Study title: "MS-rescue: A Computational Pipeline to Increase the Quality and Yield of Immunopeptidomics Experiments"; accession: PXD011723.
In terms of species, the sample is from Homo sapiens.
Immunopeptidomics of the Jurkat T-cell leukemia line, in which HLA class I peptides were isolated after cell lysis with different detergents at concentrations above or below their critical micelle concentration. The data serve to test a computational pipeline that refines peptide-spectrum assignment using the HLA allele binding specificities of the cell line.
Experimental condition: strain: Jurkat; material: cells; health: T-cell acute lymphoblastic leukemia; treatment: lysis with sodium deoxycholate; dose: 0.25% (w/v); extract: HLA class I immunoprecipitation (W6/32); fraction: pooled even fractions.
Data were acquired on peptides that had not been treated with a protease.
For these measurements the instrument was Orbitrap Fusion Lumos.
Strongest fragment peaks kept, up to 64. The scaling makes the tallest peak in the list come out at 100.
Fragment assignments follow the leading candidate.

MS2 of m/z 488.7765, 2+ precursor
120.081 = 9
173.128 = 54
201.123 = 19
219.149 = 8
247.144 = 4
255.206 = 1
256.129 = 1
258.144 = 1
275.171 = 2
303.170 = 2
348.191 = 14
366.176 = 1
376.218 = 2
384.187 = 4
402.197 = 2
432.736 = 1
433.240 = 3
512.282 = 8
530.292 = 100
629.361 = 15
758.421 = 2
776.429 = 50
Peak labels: y2 +QK = 275.171 | y3 +T = 376.218 | y4 +G = 433.240 | y5 +P = 530.292 | y6 +V = 629.361 | y7 +F = 776.429 | b2 +SI = 201.123 | b3 +F = 348.191 | y2-NH3 = 258.144 | y5-H2O = 512.282 | y7-H2O = 758.421 | a2 = 173.128 | int. FV-CO = 219.149 | int. FV = 247.144 | int. PGT = 256.129 | int. PGTQ = 384.187 | Imm-F = 120.081
Candidates, best first:
1) SIFVPGTQK, 99%
Mods: none
Elemental formula: C45H73N11O13
Calculated monoisotopic mass: 975.5389 Da
Matched intensity: 97%
Protein: tRNA-specific adenosine deaminase 1 (ADAT1, Q9BUB4)
Protein's organism: Homo sapiens
Measured neutral mass: 975.538 Da